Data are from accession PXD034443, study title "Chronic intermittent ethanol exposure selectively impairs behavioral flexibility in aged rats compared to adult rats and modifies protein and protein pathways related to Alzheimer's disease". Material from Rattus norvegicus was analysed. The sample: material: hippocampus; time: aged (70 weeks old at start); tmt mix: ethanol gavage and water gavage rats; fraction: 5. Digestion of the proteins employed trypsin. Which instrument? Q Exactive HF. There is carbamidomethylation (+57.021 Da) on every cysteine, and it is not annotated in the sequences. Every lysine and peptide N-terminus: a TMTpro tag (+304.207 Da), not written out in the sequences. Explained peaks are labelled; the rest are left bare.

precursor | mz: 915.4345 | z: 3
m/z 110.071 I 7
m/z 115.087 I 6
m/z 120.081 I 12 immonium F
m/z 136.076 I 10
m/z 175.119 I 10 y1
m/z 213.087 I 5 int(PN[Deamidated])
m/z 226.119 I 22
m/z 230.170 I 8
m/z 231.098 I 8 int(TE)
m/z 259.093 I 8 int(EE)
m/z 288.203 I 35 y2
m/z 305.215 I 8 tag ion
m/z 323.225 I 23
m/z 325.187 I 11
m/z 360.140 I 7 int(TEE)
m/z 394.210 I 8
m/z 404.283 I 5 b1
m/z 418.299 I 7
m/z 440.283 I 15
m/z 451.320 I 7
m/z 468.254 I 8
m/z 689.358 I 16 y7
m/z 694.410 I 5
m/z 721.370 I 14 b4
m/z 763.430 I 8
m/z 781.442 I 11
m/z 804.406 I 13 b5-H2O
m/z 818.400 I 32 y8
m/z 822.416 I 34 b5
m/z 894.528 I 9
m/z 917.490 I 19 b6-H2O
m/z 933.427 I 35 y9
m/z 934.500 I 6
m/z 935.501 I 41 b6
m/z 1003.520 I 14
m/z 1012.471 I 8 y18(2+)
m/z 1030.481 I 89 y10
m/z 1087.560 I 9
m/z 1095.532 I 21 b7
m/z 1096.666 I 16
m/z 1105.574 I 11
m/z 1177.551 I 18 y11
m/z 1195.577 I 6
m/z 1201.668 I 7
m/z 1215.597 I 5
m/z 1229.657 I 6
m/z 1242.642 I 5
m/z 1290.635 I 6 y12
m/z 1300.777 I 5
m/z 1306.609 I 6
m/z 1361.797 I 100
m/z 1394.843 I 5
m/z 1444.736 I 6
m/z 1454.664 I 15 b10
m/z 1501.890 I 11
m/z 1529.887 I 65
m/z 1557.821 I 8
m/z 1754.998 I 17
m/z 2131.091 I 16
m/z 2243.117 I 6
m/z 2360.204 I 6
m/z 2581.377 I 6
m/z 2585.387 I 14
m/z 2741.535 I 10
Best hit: VDSDTLCTEEIFPN[Deamidated]EGAGTDLR (firm, 99%)
PTMs: deamidation on N14
Formula: C109[13C]7H183N27[15N]2O45S
Matched intensity: 46%
Bond coverage: 13 of 21
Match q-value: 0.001
Measured neutral mass: 2743.282 Da
Order taken from the database: D2-D4, T8-E10, G16-D20